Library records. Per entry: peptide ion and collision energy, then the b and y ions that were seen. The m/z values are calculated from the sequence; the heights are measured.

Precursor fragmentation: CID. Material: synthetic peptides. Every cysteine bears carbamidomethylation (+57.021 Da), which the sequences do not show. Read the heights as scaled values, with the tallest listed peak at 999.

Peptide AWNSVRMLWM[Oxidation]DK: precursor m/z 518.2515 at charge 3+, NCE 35
258.124 / 140 <b2>;
357.688 / 20 <b6++>;
372.167 / 20 <b3>;
459.199 / 10 <b4>;
479.750 / 30 <b8++>;
498.244 / 40 <y7++>;
547.778 / 60 <y8++>;
591.294 / 140 <y9++>;
595.254 / 70 <y4>;
648.315 / 999 <y10++>;
741.355 / 50 <y11++>;
839.379 / 10 <y6>

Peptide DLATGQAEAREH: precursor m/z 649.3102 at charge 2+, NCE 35
229.118 / 193 <b2>;
285.119 / 53 <y2>;
300.155 / 210 <b3>;
356.672 / 35 <y6++>;
401.203 / 158 <b4>;
420.702 / 35 <y7++>;
441.220 / 245 <y3>;
449.212 / 158 <y8++>;
458.225 / 35 <b5>;
499.736 / 719 <y9++>;
507.254 / 53 <b10++>;
512.258 / 561 <y4>;
535.255 / 666 <y10++>;
571.775 / 105 <b11++>;
586.283 / 158 <b6>;
591.797 / 999 <y11++>;
641.300 / 614 <y5>;
657.320 / 35 <b7>;
712.337 / 771 <y6>;
786.363 / 105 <b8>;
840.396 / 280 <y7>;
857.400 / 70 <b9>;
897.417 / 876 <y8>;
998.465 / 438 <y9>;
1013.501 / 175 <b10>;
1069.502 / 70 <y10>;
1142.544 / 561 <b11>

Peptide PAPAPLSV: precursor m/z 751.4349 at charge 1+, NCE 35
266.150 / 50 <b3>;
337.187 / 170 <b4>;
415.255 / 809 <y4>;
434.240 / 30 <b5>;
486.292 / 30 <y5>;
547.324 / 220 <b6>;
583.345 / 999 <y6>;
634.356 / 330 <b7>;
654.382 / 30 <y7>

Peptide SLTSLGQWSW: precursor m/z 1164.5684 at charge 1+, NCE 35
478.208 / 40 <y3>;
502.287 / 30 <b5>;
606.267 / 80 <y4>;
663.289 / 180 <y5>;
687.367 / 190 <b7>;
776.373 / 180 <y6>;
863.405 / 220 <y7>;
873.446 / 999 <b8>;
960.479 / 769 <b9>;
964.452 / 350 <y8>;
1077.536 / 40 <y9>

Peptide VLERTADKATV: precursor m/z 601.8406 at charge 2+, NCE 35
213.160 / 83 <b2>;
219.134 / 111 <y2>;
290.171 / 28 <y3>;
342.202 / 28 <b3>;
418.266 / 236 <y4>;
431.243 / 83 <y8++>;
457.259 / 83 <b8++>;
492.777 / 999 <b9++>;
495.764 / 83 <y9++>;
498.303 / 139 <b4>;
533.293 / 42 <y5>;
543.301 / 971 <b10++>;
552.306 / 708 <y10++>;
670.388 / 166 <b6>;
705.378 / 28 <y7>;
785.415 / 569 <b7>;
861.479 / 14 <y8>;
913.510 / 264 <b8>;
984.547 / 194 <b9>;
990.521 / 69 <y9>

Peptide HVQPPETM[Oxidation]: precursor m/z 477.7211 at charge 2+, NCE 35
166.053 / 210 <y1>;
237.135 / 60 <b2>;
267.101 / 380 <y2>;
365.193 / 729 <b3>;
395.198 / 50 <b7++>;
396.144 / 20 <y3>;
462.246 / 120 <b4>;
493.196 / 50 <y4>;
559.299 / 20 <b5>;
590.249 / 999 <y5>;
688.341 / 460 <b6>;
718.308 / 20 <y6>;
789.389 / 380 <b7>

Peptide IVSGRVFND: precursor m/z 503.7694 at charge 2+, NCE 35
213.160 / 310 <b2>;
248.088 / 60 <y2>;
300.192 / 30 <b3>;
380.229 / 10 <b7++>;
395.156 / 50 <y3>;
397.693 / 50 <y7++>;
437.251 / 100 <b8++>;
447.227 / 50 <y8++>;
513.314 / 20 <b5>;
612.383 / 60 <b6>;
650.326 / 10 <y5>;
707.347 / 40 <y6>;
759.451 / 110 <b7>;
794.379 / 999 <y7>;
893.448 / 30 <y8>

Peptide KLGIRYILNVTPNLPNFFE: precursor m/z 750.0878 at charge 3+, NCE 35
295.129 / 90 <y2>;
479.316 / 20 <b8++>;
536.337 / 10 <b9++>;
585.872 / 140 <b10++>;
636.395 / 160 <b11++>;
653.293 / 290 <y5>;
741.943 / 30 <b13++>;
766.377 / 10 <y6>;
798.485 / 799 <b14++>;
847.012 / 20 <b15++>;
904.033 / 230 <b16++>;
977.473 / 999 <y8>;
1051.101 / 220 <b18++>;
1078.520 / 50 <y9>

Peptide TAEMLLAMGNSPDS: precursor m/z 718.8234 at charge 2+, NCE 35
302.135 / 35 <b3>;
318.130 / 140 <y3>;
405.162 / 105 <y4>;
433.175 / 70 <b4>;
519.205 / 35 <y5>;
546.259 / 228 <b5>;
576.226 / 999 <y6>;
659.343 / 648 <b6>;
707.266 / 526 <y7>;
730.380 / 333 <b7>;
778.304 / 964 <y8>;
861.421 / 981 <b8>;
891.388 / 368 <y9>;
918.442 / 35 <b9>;
1004.472 / 140 <y10>;
1032.485 / 105 <b10>;
1119.517 / 158 <b11>;
1135.512 / 53 <y11>

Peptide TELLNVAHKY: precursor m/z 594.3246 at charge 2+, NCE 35
182.081 / 10 <y1>;
231.098 / 649 <b2>;
310.176 / 390 <y2>;
344.182 / 500 <b3>;
366.195 / 20 <y6++>;
422.737 / 20 <y7++>;
447.235 / 320 <y3>;
457.266 / 120 <b4>;
479.279 / 999 <y8++>;
503.788 / 300 <b9++>;
518.272 / 400 <y4>;
543.801 / 130 <y9++>;
571.309 / 200 <b5>;
617.341 / 210 <y5>;
670.377 / 140 <b6>;
731.383 / 719 <y6>;
741.414 / 70 <b7>;
844.468 / 529 <y7>;
878.473 / 370 <b8>;
957.552 / 559 <y8>;
1006.568 / 60 <b9>;
1086.594 / 10 <y9>

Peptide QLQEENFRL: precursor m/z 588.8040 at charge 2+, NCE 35
242.150 / 182 <b2>;
288.203 / 545 <y2>;
370.208 / 182 <b3>;
435.271 / 545 <y3>;
468.233 / 363 <y7++>;
523.257 / 454 <b8++>;
549.314 / 999 <y4>;
678.357 / 908 <y5>;
807.400 / 999 <y6>;
935.458 / 636 <y7>

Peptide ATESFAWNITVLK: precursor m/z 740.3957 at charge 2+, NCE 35
260.197 / 100 <y2>;
302.135 / 20 <b3>;
359.265 / 150 <y3>;
389.167 / 50 <b4>;
460.313 / 380 <y4>;
472.782 / 10 <y8++>;
536.235 / 90 <b5>;
546.316 / 20 <y9++>;
573.397 / 110 <y5>;
589.832 / 250 <y10++>;
607.272 / 160 <b6>;
654.353 / 180 <y11++>;
687.440 / 460 <y6>;
704.877 / 40 <y12++>;
793.352 / 110 <b7>;
873.519 / 889 <y7>;
907.394 / 40 <b8>;
944.556 / 999 <y8>;
1020.479 / 240 <b9>;
1091.625 / 290 <y9>;
1121.526 / 130 <b10>;
1178.657 / 240 <y10>;
1220.595 / 120 <b11>;
1307.699 / 60 <y11>;
1333.679 / 110 <b12>